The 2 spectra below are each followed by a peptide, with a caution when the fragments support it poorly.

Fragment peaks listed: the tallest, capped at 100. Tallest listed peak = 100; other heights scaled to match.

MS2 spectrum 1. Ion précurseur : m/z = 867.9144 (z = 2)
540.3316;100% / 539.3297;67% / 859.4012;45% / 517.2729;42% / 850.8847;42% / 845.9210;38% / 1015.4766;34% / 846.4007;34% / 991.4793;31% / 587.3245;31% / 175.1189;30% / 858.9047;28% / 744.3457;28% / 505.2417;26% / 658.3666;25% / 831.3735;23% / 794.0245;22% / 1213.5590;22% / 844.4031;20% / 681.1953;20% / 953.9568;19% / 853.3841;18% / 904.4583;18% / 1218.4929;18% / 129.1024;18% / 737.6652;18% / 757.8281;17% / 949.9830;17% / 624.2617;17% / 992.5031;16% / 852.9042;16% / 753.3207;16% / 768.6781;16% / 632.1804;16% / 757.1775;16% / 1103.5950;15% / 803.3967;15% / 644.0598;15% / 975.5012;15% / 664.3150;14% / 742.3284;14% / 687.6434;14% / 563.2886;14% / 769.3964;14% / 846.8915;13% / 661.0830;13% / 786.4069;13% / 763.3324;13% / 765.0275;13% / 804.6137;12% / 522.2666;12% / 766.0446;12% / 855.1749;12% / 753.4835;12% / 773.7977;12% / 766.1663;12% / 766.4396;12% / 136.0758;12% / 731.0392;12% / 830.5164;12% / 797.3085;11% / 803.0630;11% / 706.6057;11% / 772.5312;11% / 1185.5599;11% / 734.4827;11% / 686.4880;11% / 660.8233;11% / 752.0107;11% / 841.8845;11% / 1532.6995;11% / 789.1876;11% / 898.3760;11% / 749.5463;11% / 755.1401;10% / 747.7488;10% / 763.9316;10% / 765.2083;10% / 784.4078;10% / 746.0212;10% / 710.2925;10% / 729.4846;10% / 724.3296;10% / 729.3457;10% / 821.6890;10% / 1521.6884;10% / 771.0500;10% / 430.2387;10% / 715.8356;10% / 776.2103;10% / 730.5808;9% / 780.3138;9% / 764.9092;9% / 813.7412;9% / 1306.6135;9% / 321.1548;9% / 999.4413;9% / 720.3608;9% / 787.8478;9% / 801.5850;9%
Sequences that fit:
* [Carbamidomethyl]-RSQWESPSPTPSYR, 0.80
Neutral mass: 1733.814 Da
Peak labels:
m/z 136.0758: imm Y
m/z 175.1189: y1
m/z 321.1548: y2-NH3
m/z 505.2417: y4-NH3
m/z 522.2666: y4
m/z 720.3608: y6
m/z 744.3457: b5
m/z 831.3735: b6
m/z 858.9047: precursor-H2O++
m/z 859.4012: precursor-NH3++
m/z 904.4583: y8
m/z 991.4793: y9
m/z 1015.4766: b8
m/z 1185.5599: a10
m/z 1213.5590: b10
m/z 1306.6135: y11
m/z 1521.6884: y13

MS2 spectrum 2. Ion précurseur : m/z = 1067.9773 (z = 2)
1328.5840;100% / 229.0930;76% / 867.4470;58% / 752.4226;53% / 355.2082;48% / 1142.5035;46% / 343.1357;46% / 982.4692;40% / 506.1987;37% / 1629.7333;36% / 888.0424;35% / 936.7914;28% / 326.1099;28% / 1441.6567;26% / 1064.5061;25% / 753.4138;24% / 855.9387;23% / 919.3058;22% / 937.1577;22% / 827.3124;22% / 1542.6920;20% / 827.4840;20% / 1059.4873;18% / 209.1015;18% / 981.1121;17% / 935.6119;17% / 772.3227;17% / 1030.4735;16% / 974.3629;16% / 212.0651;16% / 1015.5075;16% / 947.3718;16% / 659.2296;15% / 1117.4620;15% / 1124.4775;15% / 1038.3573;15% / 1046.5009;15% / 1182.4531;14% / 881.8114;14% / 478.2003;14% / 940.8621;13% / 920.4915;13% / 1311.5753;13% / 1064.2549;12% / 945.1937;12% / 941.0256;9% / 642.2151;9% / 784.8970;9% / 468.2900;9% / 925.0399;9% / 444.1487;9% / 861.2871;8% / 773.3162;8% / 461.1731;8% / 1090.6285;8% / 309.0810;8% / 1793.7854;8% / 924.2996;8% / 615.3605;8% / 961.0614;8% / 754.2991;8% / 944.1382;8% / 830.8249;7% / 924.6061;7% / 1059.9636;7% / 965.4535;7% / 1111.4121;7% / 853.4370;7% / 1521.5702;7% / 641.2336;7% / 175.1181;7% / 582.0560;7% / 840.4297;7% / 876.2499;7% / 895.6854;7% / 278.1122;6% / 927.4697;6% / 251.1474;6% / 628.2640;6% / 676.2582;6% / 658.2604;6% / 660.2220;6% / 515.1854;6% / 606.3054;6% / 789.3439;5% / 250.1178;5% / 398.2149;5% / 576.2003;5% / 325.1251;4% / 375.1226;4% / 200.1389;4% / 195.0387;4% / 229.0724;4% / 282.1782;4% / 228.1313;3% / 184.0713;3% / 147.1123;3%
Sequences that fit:
* NNNYSTIWC[Carbamidomethyl]N[Deamidated]DHFIHAK, 0.99
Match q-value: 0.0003; Neutral mass: 2133.940 Da
Peak labels:
m/z 147.1123: y1
m/z 200.1389: y2-H2O
m/z 209.1015: internal HA
m/z 212.0651: b2-NH3
m/z 229.0930: b2
m/z 250.1178: internal NY-CO
m/z 278.1122: internal NY
m/z 325.1251: b3-H2O
m/z 326.1099: b3-NH3
m/z 343.1357: b3
m/z 355.2082: y3
m/z 398.2149: internal HFI
m/z 468.2900: y4
m/z 478.2003: a4
m/z 506.1987: b4
m/z 515.1854: internal N[Deamidated]DHF
m/z 576.2003: b5-NH3
m/z 615.3605: y5
m/z 752.4226: y6
m/z 789.3439: b7-H2O
m/z 867.4470: y7
m/z 965.4535: y8-NH3
m/z 982.4692: y8
m/z 1142.5035: y9
m/z 1328.5840: y10
m/z 1441.6567: y11
m/z 1629.7333: y13

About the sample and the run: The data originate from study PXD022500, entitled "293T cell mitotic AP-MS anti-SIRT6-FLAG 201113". The sample under study is from Homo sapiens. Sample details: strain: HEK293T; material: cells; treatment: paclitaxel (mitotic arrest); time: mitosis; medium: DMEM with 10% fetal bovine serum; extract: anti-FLAG immunoprecipitation, in-gel digest. Protease used: trypsin. Acquired on Q Exactive HF with HCD.